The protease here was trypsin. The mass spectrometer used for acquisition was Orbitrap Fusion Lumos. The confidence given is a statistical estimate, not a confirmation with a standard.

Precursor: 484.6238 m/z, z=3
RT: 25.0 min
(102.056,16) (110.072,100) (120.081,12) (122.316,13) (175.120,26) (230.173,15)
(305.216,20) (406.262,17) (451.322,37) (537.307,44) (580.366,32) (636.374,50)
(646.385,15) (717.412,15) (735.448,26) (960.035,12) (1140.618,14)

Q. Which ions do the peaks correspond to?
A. 451.32 y1 | 580.37 y2 | 406.26 b1 | 537.31 b2 | 636.37 b3 | 735.45 b4 | 102.06 E immonium | 110.07 H immonium | 305.22 tag ion

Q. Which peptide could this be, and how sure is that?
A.
1) [TMTpro]-TMVVHEK[TMTpro], 99%